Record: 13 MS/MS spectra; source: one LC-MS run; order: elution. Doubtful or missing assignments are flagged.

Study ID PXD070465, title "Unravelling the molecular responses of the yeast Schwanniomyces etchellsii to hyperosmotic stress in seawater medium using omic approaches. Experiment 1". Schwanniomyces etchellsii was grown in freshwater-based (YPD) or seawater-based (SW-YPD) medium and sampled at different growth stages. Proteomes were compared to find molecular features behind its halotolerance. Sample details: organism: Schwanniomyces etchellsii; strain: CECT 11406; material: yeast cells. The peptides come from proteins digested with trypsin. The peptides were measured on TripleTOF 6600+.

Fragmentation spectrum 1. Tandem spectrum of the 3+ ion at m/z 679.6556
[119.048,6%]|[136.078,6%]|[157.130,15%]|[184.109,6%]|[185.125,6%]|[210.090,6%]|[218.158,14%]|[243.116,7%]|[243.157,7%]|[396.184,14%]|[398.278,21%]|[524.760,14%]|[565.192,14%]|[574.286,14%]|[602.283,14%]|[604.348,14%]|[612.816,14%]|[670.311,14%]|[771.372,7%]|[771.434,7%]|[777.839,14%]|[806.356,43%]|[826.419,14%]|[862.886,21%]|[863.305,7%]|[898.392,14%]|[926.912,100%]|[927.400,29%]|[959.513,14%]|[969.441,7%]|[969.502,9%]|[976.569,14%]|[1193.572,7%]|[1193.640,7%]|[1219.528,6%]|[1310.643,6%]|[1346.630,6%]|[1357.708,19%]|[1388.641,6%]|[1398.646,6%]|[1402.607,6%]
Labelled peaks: 777.84 y14++, 806.36 y15++ +G, 862.89 y16++ +I, 898.39 y17++ +A, 926.91 y18++ +G, 185.13 b2 +AL, 210.09 y4-NH3++, 157.13 a2, 136.08 immonium Y
First choice: ALGAIGNDYSHQSSLSDSSK [highly likely]
Modified residues: none; Precursor mass error: +0.1 ppm; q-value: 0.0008

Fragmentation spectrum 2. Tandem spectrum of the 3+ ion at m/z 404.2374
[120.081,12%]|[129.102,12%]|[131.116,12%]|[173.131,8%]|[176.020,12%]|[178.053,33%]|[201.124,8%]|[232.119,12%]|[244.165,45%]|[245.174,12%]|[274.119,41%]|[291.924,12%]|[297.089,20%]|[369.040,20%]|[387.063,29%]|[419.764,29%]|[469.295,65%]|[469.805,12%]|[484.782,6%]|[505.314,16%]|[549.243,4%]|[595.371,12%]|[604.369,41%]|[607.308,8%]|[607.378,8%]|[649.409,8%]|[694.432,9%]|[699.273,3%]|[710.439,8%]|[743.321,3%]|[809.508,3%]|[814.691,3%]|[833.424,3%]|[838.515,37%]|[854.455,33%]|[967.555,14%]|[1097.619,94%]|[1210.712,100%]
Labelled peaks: 244.17 y2 +PK, 838.52 y7, 419.76 y7++, 469.30 y8++ +V, 1097.62 y9 +C[+57.0215], 274.12 b2 +IC[+57.0215], 967.56 b8, 129.10 y1-H2O
First choice: IC[+57.0215]VPVRIEPK [highly likely]
Modified residues: carbamidomethylation on C2; Precursor mass error: +0.0 ppm; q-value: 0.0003

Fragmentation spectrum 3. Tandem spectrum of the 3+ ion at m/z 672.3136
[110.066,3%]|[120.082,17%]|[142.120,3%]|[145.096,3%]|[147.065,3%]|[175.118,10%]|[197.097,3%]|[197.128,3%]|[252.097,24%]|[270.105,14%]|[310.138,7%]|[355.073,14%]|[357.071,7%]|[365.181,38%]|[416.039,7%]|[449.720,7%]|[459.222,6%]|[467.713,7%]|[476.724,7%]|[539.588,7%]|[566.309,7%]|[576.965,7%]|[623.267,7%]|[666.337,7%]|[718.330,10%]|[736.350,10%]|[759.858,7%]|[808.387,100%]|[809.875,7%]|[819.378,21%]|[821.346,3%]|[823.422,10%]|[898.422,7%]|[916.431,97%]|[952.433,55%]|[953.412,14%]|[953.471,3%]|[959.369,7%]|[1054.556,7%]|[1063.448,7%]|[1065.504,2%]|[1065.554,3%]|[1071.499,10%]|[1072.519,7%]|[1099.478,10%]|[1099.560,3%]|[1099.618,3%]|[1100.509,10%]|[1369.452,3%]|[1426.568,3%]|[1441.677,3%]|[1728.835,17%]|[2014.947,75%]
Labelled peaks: 175.12 y1 +R, 718.33 y5, 819.38 y6 +T, 916.43 y7 +P, 623.27 b5, 736.35 b6 +L, 952.43 b8 +SE, 476.72 b8++, 898.42 y7-H2O, 449.72 y7-H2O++, 467.71 b8-H2O++, 120.08 immonium F
First choice: SREYSLSEFPTENHYR [highly likely]
Modified residues: none; Precursor mass error: +0.4 ppm; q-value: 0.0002

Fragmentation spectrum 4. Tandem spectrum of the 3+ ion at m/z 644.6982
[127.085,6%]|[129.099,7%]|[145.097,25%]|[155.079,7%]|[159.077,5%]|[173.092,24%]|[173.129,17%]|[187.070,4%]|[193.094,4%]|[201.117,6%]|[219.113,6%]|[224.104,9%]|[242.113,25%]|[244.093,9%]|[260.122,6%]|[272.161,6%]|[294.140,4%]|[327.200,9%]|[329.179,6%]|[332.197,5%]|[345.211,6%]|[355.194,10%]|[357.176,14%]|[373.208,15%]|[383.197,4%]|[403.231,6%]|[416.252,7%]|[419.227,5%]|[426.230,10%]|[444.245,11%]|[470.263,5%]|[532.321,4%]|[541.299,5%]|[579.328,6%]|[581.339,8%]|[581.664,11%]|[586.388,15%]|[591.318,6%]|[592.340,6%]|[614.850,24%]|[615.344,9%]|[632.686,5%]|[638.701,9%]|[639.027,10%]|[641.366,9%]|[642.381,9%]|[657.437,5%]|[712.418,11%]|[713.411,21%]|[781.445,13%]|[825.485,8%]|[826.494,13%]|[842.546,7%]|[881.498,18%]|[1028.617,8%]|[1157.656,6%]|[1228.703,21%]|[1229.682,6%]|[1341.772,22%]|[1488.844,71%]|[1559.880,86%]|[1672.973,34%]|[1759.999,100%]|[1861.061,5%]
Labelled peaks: 586.39 y5, 657.44 y6 +A, 842.55 y8 +GK, 1028.62 y10 +GE, 1157.66 y11 +E, 579.33 y11++, 1228.70 y12 +A, 614.85 y12++, 1341.77 y13 +I, 1488.84 y14 +F, 1559.88 y15 +A, 1672.97 y16 +L, 1760.00 y17 +S, 1861.06 y18 +T, 173.09 b2 +AT, 260.12 b3 +S, 373.21 b4 +L, 444.25 b5 +A, 591.32 b6 +F, 155.08 b2-H2O, 242.11 b3-H2O, 355.19 b4-H2O, 426.23 b5-H2O, 145.10 a2, 345.21 a4, 416.25 a5, 638.70 p-H2O+++, 639.03 p-NH3+++, 159.08 internal-EG-CO, 187.07 internal-EG, 219.11 internal-AF, 244.09 internal-GEG, 272.16 internal-SLA, 332.20 internal-LAF, 403.23 internal-AFIA, 419.23 internal-SLAF
First choice: ATSLAFIAEGEGKAPTLKK [almost certain]
Modified residues: none; Precursor mass error: -0.0 ppm; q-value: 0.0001

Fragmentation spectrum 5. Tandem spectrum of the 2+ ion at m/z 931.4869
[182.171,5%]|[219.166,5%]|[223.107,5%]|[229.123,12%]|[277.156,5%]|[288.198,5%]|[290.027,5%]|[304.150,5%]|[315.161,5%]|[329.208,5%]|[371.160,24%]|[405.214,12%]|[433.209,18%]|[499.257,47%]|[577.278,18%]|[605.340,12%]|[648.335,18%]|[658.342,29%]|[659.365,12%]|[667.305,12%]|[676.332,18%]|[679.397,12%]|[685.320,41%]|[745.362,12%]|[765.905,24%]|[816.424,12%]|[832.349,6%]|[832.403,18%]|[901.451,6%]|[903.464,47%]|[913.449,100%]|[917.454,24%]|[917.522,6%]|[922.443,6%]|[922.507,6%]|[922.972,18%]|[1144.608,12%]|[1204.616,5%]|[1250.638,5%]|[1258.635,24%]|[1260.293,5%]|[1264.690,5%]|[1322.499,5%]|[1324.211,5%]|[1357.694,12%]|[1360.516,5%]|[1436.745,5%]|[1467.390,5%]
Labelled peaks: 658.34 y6, 1144.61 y11, 1258.64 y12 +N, 1357.69 y13 +V, 277.16 b2 +YI, 1204.62 b11, 922.97 p-NH3++
First choice: YIDLVNKVSGDGPISER [highly likely]
Modified residues: none; Precursor mass error: +0.6 ppm; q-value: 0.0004

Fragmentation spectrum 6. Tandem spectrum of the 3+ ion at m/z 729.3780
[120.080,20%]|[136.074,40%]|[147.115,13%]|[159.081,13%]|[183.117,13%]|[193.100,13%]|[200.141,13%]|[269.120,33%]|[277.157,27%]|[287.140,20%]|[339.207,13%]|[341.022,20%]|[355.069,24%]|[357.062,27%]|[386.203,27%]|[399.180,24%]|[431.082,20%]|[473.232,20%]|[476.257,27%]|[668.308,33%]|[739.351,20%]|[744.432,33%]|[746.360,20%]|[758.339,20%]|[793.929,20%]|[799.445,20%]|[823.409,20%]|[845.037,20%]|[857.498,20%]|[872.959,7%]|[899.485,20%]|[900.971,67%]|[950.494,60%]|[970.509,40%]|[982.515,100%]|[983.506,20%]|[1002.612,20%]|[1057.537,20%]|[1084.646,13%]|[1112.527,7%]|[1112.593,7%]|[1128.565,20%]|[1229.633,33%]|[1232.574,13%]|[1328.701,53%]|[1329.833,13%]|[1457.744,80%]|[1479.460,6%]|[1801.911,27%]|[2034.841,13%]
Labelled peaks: 147.12 y1 +K, 899.49 y9, 970.51 y10 +A, 1057.54 y11 +S, 1128.57 y12 +A, 1229.63 y13 +T, 1328.70 y14 +V, 900.97 y20++, 950.49 y21++ +V, 287.14 b3 +ASQ, 386.20 b4 +V, 1457.74 b17, 269.12 b3-H2O, 399.18 internal-HGFG, 120.08 immonium F
First choice: ASQVGASSGLVTASAGLPHGFGSK [highly likely]
Modified residues: none; Precursor mass error: -0.3 ppm; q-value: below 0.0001

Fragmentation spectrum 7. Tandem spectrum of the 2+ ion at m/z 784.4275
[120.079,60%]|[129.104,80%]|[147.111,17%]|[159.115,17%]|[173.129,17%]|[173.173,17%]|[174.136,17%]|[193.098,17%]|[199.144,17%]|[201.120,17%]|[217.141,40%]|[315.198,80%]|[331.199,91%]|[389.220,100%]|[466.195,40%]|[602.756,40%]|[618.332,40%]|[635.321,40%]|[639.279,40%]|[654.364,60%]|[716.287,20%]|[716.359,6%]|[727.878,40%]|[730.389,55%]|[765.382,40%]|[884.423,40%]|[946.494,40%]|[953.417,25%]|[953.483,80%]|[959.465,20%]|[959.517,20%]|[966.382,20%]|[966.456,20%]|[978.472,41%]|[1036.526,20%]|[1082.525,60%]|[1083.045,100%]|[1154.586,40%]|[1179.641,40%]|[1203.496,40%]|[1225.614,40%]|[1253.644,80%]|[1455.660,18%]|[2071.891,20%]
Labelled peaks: 147.11 y1 +K, 315.20 y3 +PA, 953.48 y9, 1179.64 y11 +IL, 654.36 y12++ +Q, 727.88 y13++ +F, 389.22 b3 +IFQ, 946.49 b8, 1154.59 b10 +AH, 1253.64 b11 +V, 129.10 y1-H2O, 201.12 y2-NH3, 618.33 b11-H2O++, 120.08 immonium F
First choice: IFQILDSEAHVPAK [almost certain]
Modified residues: none; Precursor mass error: -0.1 ppm; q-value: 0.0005

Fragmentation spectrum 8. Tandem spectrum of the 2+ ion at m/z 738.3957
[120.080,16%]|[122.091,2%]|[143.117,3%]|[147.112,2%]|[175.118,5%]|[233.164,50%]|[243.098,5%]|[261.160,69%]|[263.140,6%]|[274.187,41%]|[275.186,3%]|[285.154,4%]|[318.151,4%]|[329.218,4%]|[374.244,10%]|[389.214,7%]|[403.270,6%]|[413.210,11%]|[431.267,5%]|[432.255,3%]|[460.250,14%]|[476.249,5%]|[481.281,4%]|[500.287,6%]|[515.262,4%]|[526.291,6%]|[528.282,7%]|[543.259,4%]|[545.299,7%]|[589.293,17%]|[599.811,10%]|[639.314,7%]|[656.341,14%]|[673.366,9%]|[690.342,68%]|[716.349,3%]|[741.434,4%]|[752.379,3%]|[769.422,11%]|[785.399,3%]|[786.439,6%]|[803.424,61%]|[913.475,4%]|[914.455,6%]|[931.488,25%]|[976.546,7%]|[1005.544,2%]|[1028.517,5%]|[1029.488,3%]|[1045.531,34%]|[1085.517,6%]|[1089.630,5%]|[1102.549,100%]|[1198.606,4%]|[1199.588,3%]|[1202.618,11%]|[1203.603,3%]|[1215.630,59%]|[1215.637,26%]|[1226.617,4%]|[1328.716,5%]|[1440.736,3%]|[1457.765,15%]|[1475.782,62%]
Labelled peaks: 175.12 y1 +R, 274.19 y2 +V, 389.21 y3 +D, 460.25 y4 +A, 589.29 y5 +E, 690.34 y6 +T, 803.42 y7 +L, 931.49 y8 +Q, 1045.53 y9 +N, 1102.55 y10 +G, 1215.63 y11 +L, 1328.72 y12 +L, 261.16 b2 +FL, 374.24 b3 +L, 431.27 b4 +G, 673.37 b6 +NQ, 913.48 y8-H2O, 914.46 y8-NH3, 1085.52 y10-NH3, 543.26 y10-NH3++, 1198.61 y11-NH3, 599.81 y11-NH3++, 528.28 b5-NH3, 656.34 b6-NH3, 769.42 b7-NH3, 233.16 a2, 403.27 a4, 1475.78 p, 285.15 internal-LGN, 120.08 immonium F
First choice: FLLGNQLTEADVR [almost certain]
Modified residues: none; Precursor mass error: -0.8 ppm; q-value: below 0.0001

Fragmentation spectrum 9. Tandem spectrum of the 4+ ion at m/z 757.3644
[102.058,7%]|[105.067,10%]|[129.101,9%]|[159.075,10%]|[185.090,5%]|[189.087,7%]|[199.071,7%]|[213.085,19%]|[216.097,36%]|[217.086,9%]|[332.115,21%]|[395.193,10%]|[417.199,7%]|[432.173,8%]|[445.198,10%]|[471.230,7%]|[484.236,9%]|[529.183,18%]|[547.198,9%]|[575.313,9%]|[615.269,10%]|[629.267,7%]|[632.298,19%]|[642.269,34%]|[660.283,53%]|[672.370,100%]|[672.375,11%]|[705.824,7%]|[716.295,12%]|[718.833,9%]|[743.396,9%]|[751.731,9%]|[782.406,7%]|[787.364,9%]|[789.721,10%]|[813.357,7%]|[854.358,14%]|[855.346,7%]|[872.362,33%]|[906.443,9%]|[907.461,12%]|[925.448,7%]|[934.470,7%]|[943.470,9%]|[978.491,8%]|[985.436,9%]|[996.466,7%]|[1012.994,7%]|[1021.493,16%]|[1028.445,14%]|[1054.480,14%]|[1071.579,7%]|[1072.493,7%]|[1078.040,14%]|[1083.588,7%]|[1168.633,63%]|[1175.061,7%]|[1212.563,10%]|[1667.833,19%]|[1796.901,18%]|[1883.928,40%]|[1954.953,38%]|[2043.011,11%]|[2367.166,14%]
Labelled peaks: 575.31 y5, 672.37 y6 +P, 743.40 y7 +A, 1071.58 y10 +TNL, 1168.63 y11 +P, 1667.83 y15, 1796.90 y16 +E, 1883.93 y17 +S, 1954.95 y18 +A, 1021.49 y19++ +S, 1078.04 y20++ +L, 2367.17 y22 +PD, 789.72 y22+++, 216.10 b2 +SQ, 432.17 b4 +TD, 547.20 b5 +D, 660.28 b6 +I, 872.36 b8 +PD, 985.44 b9 +L, 1072.49 b10 +S, 782.41 y14-NH3++, 1012.99 y19-NH3++, 1175.06 y22-H2O++, 199.07 b2-NH3, 529.18 b5-H2O, 642.27 b6-H2O, 854.36 b8-H2O, 855.35 b8-NH3, 1054.48 b10-H2O, 159.08 internal-SA, 185.09 internal-PS, 213.09 internal-PD, 484.24 internal-PDLSA
First choice: SQTDDIPDLSASESQFHPTNLAPSEALR [almost certain]
Modified residues: none; Precursor mass error: +0.7 ppm; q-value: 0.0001

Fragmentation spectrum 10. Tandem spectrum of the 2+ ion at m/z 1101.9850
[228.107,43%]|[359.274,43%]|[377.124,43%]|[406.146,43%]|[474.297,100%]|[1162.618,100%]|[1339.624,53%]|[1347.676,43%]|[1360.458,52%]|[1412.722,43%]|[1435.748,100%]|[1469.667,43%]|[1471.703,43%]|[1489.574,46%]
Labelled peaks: 474.30 y4, 1162.62 y10, 1347.68 y12 +GQ, 1360.46 b12
First choice: TC[+57.0215]DDNYSGQGFDQLQDVIK [about even]

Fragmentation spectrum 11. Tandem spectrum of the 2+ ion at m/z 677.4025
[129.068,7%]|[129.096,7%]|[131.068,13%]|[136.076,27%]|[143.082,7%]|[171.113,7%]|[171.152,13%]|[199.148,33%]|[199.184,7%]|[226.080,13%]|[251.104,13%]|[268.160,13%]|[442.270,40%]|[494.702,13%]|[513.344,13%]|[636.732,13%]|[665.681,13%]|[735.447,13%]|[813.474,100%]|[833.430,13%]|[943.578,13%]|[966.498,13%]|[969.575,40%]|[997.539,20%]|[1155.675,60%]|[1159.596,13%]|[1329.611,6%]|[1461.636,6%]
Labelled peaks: 813.47 y7, 969.58 y9 +GV, 1155.68 y11 +SV, 199.15 b2 +VV, 442.27 b5 +SVG, 171.15 a2
First choice: VVSVGVPVEDLLK [highly likely]
Modified residues: none; Precursor mass error: -0.8 ppm; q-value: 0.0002

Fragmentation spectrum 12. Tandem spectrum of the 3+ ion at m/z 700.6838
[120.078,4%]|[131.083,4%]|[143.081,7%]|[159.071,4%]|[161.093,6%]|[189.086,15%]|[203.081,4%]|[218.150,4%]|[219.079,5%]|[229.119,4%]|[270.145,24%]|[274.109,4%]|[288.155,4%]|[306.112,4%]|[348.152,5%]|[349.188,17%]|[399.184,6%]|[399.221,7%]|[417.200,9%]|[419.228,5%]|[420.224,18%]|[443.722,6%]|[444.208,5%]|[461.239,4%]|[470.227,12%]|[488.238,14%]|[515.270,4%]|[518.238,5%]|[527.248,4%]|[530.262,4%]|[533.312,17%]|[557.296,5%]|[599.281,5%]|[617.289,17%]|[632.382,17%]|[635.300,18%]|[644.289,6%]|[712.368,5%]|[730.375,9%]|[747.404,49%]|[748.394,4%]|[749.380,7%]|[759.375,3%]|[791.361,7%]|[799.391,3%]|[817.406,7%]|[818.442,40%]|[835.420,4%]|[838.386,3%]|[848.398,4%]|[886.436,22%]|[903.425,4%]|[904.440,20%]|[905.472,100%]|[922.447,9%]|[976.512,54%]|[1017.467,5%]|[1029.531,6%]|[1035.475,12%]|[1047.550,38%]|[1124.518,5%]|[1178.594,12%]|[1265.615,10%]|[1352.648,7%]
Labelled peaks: 218.15 y2 +AK, 349.19 y3 +M, 420.22 y4 +A, 533.31 y5 +L, 632.38 y6 +V, 747.40 y7 +D, 818.44 y8 +A, 905.47 y9 +S, 976.51 y10 +A, 1047.55 y11 +A, 1178.59 y12 +M, 1265.62 y13 +S, 1352.65 y14 +S, 189.09 b2 +ST, 288.16 b3 +V, 417.20 b4 +E, 488.24 b5 +A, 635.30 b6 +F, 748.39 b7 +L, 835.42 b8 +S, 922.45 b9 +S, 1124.52 b11 +MA, 1029.53 y11-H2O, 515.27 y11-H2O++, 270.15 b3-H2O, 399.18 b4-H2O, 470.23 b5-H2O, 617.29 b6-H2O, 730.38 b7-H2O, 817.41 b8-H2O, 904.44 b9-H2O, 1035.48 b10-H2O, 161.09 a2, 143.08 internal-AA, 219.08 internal-SM, 229.12 internal-VE, 306.11 internal-SSM, 348.15 internal-EAF, 399.22 internal-ADVL, 419.23 internal-AFLS, 461.24 internal-EAFL, 120.08 immonium F
First choice: STVEAFLSSMAASADVLAMAK [almost certain]
Modified residues: none; Precursor mass error: +0.8 ppm; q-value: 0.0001

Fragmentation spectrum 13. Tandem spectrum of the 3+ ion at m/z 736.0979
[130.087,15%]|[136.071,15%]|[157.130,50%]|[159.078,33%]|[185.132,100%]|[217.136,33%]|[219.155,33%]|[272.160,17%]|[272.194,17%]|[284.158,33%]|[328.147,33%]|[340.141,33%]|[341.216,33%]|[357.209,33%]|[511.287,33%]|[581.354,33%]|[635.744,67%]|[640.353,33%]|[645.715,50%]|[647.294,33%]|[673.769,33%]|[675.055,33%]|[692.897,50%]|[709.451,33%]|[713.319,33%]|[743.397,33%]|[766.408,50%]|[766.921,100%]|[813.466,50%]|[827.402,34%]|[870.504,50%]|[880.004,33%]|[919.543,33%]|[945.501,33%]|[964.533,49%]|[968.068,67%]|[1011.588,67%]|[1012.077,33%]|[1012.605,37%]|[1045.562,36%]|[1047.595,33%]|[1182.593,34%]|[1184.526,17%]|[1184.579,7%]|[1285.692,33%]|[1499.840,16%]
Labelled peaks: 945.50 y8, 1285.69 y11 +IQV, 692.90 y12++ +V, 813.47 y14++ +QL, 919.54 y16++ +VI, 968.07 y17++ +P, 645.72 y17+++, 1011.59 y18++ +S, 185.13 b2 +IA, 272.16 b3 +S, 581.35 b6 +PVI, 341.22 internal-VIQ
First choice: IASPVIQLVIQVEGLVDKER [highly likely]
Modified residues: none; Precursor mass error: -0.6 ppm; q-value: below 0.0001